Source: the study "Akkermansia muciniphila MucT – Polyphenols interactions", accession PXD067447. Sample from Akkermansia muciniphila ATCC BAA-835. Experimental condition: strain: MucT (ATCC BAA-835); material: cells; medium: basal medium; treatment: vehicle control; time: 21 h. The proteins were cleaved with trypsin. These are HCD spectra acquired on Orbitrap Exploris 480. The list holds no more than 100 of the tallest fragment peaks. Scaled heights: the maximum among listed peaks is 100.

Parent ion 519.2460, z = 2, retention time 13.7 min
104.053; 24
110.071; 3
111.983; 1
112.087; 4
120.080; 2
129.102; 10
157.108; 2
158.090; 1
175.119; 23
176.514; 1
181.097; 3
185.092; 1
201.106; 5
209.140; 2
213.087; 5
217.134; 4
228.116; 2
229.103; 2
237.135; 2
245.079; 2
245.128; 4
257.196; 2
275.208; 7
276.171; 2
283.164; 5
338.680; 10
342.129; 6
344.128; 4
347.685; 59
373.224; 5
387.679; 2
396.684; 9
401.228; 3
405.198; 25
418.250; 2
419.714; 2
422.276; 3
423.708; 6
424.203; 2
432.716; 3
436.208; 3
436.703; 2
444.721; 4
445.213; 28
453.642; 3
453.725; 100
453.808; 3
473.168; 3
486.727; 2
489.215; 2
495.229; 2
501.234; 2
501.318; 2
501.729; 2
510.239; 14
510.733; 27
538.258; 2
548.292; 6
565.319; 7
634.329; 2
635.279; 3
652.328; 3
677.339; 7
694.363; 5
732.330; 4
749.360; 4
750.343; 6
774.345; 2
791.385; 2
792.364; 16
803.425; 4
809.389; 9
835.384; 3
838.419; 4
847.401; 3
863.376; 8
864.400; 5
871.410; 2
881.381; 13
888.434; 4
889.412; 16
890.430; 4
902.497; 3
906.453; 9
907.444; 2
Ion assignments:
ion	m/z
y1 +R	175.119
y3 +SR	418.250
y4 +F	565.319
y4^2+	283.164
y5 +E	694.363
y5^2+	347.685
y6 +D	809.389
y6^2+	405.198
y7 +P	906.453
y7^2+	453.725
b2 +MP	229.103
b3 +D	344.128
b4 +E	473.168
b7 +FSR	863.376
y1-18	157.108
y1-17	158.090
y3-17	401.228
y4-17	548.292
y5-17	677.339
y5-18^2+	338.680
y6-18	791.385
y6-17	792.364
y6-17^2+	396.684
y7-18	888.434
y7-17	889.412
y7-18^2+	444.721
y7-17^2+	445.213
a2	201.106
parent-18^2+	510.239
parent-17^2+	510.733
internal PD-28	185.092
internal PD	213.087
internal DE	245.079
internal PDE	342.129
internal PDEFSR	732.330
imm. M	104.053
imm. R-17	112.087
imm. F	120.080
Top hit: MPDEFSRR (0.99)
Elemental formula: C43H68N14O14S
Theoretical neutral mass: 1036.4760 Da
Matched intensity: 76%
Bonds covered: 6 of 7
Source protein: Methylmalonyl-CoA mutase (Amuc_1984, B2UNS9)
Position in protein: 360-367
Taxon: Akkermansia muciniphila
Measured neutral mass: 1036.477 Da
Residues the ladder does not order: S6-R7